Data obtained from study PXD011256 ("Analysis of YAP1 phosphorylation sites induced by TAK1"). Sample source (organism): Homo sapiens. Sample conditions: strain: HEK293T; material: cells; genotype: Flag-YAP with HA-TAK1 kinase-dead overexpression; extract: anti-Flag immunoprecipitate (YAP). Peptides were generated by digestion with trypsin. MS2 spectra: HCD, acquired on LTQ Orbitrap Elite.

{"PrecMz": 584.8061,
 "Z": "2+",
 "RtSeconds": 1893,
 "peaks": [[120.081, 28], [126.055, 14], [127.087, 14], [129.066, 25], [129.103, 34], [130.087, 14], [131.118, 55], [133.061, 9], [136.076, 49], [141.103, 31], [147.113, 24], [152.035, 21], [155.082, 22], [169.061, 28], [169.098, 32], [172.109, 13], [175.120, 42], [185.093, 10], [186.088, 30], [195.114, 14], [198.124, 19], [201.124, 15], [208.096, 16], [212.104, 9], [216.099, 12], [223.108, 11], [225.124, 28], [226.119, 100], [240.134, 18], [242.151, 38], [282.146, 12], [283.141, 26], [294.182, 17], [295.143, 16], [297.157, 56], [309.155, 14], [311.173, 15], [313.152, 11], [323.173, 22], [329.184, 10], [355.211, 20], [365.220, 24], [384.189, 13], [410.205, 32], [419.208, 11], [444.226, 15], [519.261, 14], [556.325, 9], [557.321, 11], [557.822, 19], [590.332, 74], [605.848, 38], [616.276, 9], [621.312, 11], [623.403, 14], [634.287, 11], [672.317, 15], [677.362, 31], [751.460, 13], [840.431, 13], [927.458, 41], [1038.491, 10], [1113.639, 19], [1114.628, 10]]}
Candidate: IQSYSPQAFK
Confidence: almost certain, 99%
Molecular formula: C54H81N13O16 | Theoretical neutral mass: 1167.5924 Da | Bond coverage: 7 of 9 | From protein: Serine/threonine-protein kinase LATS1 (LATS1, O95835) | Species: Homo sapiens | Residues whose order the peaks leave open: I1-Q2, P6-Q7
Assigned peaks:
y1 147.11
y2 294.18
y3 365.22
y5 590.33
y6 677.36
y7 840.43
y8 927.46
b2 242.15
b3 329.18
y1-H2O 129.10
y1-NH3 130.09
y9-NH3 1038.49
y9-H2O++ 519.26
b2-NH3 225.12
b3-H2O 311.17
int SPQ-H2O 295.14
int PQA 297.16
int SPQ 313.15
int SPQA 384.19
int PQAF 444.23
immonium F 120.08
immonium Y 136.08